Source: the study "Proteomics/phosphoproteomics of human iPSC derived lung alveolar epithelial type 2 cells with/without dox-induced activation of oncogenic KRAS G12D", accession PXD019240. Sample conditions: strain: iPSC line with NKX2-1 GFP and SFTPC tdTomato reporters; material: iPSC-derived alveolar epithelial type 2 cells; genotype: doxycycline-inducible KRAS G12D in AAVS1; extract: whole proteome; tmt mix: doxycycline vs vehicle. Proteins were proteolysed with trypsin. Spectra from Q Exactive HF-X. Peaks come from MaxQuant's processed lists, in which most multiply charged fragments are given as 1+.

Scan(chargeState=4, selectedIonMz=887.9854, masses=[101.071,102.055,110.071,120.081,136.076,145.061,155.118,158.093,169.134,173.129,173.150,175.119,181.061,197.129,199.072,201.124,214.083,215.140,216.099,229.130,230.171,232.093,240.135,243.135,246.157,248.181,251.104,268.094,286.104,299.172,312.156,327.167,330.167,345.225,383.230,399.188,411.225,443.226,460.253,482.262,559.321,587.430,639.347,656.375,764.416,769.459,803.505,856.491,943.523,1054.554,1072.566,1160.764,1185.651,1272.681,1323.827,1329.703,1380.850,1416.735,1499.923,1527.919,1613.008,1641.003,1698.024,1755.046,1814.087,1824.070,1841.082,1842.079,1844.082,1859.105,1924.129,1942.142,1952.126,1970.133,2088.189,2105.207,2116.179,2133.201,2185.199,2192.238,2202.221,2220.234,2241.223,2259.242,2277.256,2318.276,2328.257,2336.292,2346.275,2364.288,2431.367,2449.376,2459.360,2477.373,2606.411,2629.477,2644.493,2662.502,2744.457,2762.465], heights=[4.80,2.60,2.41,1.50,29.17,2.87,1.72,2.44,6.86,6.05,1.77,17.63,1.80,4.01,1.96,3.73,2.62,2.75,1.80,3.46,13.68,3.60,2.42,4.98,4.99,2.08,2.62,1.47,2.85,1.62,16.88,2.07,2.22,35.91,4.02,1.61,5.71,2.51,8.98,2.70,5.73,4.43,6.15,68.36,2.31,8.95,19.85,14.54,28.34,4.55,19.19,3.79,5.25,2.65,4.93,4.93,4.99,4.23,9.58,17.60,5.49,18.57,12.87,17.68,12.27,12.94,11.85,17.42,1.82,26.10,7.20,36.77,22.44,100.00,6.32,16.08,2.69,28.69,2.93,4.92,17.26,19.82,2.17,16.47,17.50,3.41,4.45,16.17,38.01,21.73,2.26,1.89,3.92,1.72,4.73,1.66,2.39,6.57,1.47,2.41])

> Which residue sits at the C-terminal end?
Arginine, i.e. R.

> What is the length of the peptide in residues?
Residue count: 27.

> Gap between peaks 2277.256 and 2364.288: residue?
Between the peaks lies a gap of 87.032, matching serine (S), for which the residue mass is 87.032.

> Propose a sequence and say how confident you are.
(tmt)-K(tmt)TDK(tmt)YGFLGGSQYSGSLESSIPVDVAR (confident, 99%)

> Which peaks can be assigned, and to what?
[(1970.133, "b12"), (656.375, "y6"), (2346.275, "b16-H2O"), (1942.142, "a12"), (345.225, "y3"), (136.076, "Y immonium"), (2133.201, "b13"), (943.523, "y9"), (1952.126, "b12-H2O"), (2364.288, "b16"), (803.505, "b3"), (2220.234, "b14"), (1072.566, "y10"), (1641.003, "b8"), (1755.046, "b10"), (175.119, "y1"), (1527.919, "b7"), (2277.256, "b15"), (1842.079, "b11"), (2202.221, "b14-H2O"), (312.156, "int(PVD)"), (2259.242, "b15-H2O"), (2336.292, "a16"), (2105.207, "a13"), (856.491, "y8"), (230.171, "intact tag"), (1824.070, "b11-H2O"), (1698.024, "b9"), (1814.087, "a11"), (1499.923, "a7"), (460.253, "y4"), (769.459, "y7"), (169.134, "int(PV-CO)"), (639.347, "y6-NH3"), (173.129, "int(SL-CO)"), (559.321, "y5"), (411.225, "int(PVDV)"), (1613.008, "a8"), (1185.651, "y11"), (246.157, "y2"), (1380.850, "b6"), (243.135, "int(LE)"), (1323.827, "b5"), (1329.703, "y13"), (2192.238, "a14"), (101.071, "Q immonium"), (2606.411, "b18"), (1054.554, "y10-H2O"), (587.430, "b1"), (1416.735, "y14"), (197.129, "int(PV)"), (2459.360, "b17-H2O"), (1160.764, "b4"), (201.124, "int(SL)"), (232.093, "int(SGS)"), (229.130, "y2-NH3"), (145.061, "int(GS)"), (215.140, "int(LE-CO)"), (482.262, "int(PVDVA)"), (2116.179, "b13-NH3"), (1272.681, "y12"), (251.104, "int(YS)"), (214.083, "int(SGS-H2O)"), (102.055, "E immonium"), (443.226, "y4-NH3"), (158.093, "y1-NH3"), (2762.465, "b20-H2O"), (330.167, "int(SLE)"), (2449.376, "a17"), (216.099, "int(SQ)"), (2477.373, "b17"), (120.081, "F immonium")]